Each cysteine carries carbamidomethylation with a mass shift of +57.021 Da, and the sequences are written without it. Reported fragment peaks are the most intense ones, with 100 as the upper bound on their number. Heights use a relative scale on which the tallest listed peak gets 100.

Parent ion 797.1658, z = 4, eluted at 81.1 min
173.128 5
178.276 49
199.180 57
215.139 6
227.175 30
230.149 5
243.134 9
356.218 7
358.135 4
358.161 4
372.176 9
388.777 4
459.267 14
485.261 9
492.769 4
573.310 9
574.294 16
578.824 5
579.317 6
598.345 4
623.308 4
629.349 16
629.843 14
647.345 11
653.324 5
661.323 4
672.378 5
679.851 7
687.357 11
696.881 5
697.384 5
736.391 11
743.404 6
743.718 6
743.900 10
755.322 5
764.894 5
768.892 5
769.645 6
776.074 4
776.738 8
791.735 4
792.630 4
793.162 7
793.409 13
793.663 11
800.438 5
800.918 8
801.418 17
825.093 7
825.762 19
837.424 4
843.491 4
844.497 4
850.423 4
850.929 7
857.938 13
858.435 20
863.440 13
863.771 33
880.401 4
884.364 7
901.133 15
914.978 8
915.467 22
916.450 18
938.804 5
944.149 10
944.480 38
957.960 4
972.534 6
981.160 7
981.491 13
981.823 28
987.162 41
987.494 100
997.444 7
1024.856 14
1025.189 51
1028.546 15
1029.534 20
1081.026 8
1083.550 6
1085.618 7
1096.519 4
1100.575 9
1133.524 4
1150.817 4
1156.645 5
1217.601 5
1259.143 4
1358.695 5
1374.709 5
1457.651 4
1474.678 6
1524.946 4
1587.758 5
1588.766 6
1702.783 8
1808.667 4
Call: ILEELDFVRNELNDIDTKIDQVNGNIR
Assignment confidence: 99%
Modified residues: none
Elemental formula: C137H225N39O48
Calculated monoisotopic mass: 3184.6364 Da
Precursor error: -0.7 ppm
Matched intensity: 49%
Bond coverage: 19 of 26
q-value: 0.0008
Protein: Structural maintenance of chromosomes protein 3 (SMC3, P47037)
Taxon: Saccharomyces cerevisiae
Neutral mass: 3184.634 Da
Interpreted peaks:
mz,ion
987.494,y25+++ M+1
199.180,a2
987.162,y25+++
863.771,y22+++ M+1
227.175,b2
915.467,y8
858.435,y15++ M+1
629.349,y11++
901.133,y23+++
1028.546,y9
1024.856,y26+++
459.267,y4
857.938,y15++
793.409,b13++
863.440,y22+++
736.391,b12++
944.149,y24+++
743.900,y13++ M+1
372.176,internal LEE
485.261,b4
573.310,y5
800.918,y14++
679.851,b11++
356.218,b3
825.093,y21+++
850.929,b14++
743.404,y13++
800.438,y7
578.824,y10++
1358.695,b11
768.892,y26++++
672.378,y6
1156.645,y10
776.074,y20+++
598.345,b5
358.161,internal ELD

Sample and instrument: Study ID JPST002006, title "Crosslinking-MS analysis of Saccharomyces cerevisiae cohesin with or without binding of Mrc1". Sample: Saccharomyces cerevisiae. Recorded for this sample: material: purified proteins (cohesin, Tof1-Csm3, Chl1); treatment: with Mrc1; extract: size exclusion chromatography crosslink enrichment; fraction: SEC fraction 7. Digestion enzyme: trypsin. Recorded on Orbitrap Fusion Lumos.